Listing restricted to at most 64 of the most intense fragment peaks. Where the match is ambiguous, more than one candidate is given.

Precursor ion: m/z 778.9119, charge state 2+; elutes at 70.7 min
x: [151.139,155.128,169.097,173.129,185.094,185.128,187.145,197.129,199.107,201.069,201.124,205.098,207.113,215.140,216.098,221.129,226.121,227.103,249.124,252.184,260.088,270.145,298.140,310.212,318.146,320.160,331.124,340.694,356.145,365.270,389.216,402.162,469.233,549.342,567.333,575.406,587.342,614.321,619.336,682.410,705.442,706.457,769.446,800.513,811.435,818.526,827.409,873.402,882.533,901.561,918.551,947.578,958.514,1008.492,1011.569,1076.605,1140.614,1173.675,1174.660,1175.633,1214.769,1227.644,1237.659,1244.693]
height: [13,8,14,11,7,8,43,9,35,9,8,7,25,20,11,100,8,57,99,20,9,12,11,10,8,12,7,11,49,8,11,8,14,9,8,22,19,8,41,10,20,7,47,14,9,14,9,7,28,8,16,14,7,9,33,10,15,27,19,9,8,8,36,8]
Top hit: TFAPEEISAM[+15.9949]VLTK[+4.0251], probability 99%
Modifications: oxidation on M10 and a SILAC label on K14
Molecular formula: C69H109[2H]4N15O23S
Calculated mass: 1555.8106 Da
Cleavages seen: 10 of 13
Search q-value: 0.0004
Neutral mass: 1555.809 Da
Residues whose order the peaks leave open: T1-F2, A9-V11
Interpreted peaks: 221.13 a2, 249.12 b2, 356.15 int PEE, 769.45 y7, 619.34 y11++, 1237.66 y11, 1011.57 y9, 882.53 y8, 1173.68 y11-CH4SO, 252.18 y2, 705.44 y7-CH4SO, 1140.61 y10, 469.23 int PEEI, 947.58 y9-CH4SO, 818.53 y8-CH4SO, 151.14 y1, 320.16 b3, 298.14 int APE, 682.41 y6, 318.15 int AM[+15.9949]V, 365.27 y3

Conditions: The sample comes from Homo sapiens. The study asks how cells tolerate RNA damage caused by the chemotherapeutic nucleoside analogue azacytidine, and identifies RNF25 as a resistance factor and GCN1/GCN2 as mediators of the integrated stress response. Triple-SILAC-labelled HAP1 cells of different genotypes (control AAVS, RNF25, GCN1 or GCN2 knockout) were treated with cytidine or azacytidine for 4 hours. Labels were pooled, and ubiquitylome (diGly) and phosphoproteome enrichments were analysed. Sample details: strain: HAP1; material: cells; dose: 5 µM; time: 4 hours; extract: diGly (ubiquitin remnant) peptide enrichment. The sample was digested using trypsin. The mass spectrometer used was Q Exactive Plus, with HCD as the fragmentation method.